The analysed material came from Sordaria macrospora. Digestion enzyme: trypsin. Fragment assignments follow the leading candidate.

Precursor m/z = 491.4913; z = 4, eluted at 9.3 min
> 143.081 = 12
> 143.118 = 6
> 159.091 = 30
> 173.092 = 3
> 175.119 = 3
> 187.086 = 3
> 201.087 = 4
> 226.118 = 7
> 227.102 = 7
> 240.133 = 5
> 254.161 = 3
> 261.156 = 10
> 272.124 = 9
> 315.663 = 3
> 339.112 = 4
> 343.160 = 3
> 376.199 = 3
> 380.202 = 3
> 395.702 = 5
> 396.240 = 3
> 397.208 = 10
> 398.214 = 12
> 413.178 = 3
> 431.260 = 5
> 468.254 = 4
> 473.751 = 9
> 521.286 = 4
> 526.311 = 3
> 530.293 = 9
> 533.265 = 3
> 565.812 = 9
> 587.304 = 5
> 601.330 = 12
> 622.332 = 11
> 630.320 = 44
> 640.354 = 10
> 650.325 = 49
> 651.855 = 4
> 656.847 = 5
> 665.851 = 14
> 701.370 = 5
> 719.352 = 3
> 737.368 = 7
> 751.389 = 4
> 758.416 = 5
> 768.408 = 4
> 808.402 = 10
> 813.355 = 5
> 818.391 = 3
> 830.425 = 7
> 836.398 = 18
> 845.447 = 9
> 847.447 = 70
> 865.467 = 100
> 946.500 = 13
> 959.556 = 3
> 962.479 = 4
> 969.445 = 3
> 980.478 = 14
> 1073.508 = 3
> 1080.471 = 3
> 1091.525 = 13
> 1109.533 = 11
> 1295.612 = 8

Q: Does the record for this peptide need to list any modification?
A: Negative.

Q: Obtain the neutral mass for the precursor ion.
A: Evaluating 4 × (m/z − 1.00728) gives 1961.936 Da.

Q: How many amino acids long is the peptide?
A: Length: 17 residues.

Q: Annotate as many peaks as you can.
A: Imm-W 159.091, int(PQ) 226.118, int(PE) 227.102, int(RP) 254.161, y3 261.156, y7-NH3++ 376.199, y4-H2O 380.202, y4 398.214, int(PQNK) 468.254, b5-H2O 521.286, y5 526.311, y6 640.354, b6-H2O 650.325, y7-NH3 751.389, y7 768.408, b7-H2O 836.398, y8 865.467, y9-H2O 962.479, y9 980.478, b9-H2O 1080.471, y10-H2O 1091.525, y10 1109.533, y11 1295.612

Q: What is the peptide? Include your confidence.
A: EGVRPEWEDPQNKHGGK (99%)
Likely interfering peptide: AAEAALTSKPAASER, 3+, precursor 491.60. Ions: b2 143.081, y1 175.119, b3 272.124, b4 343.160, y5 533.265, y6 630.320, y7 758.416, y8 845.447, y9 946.500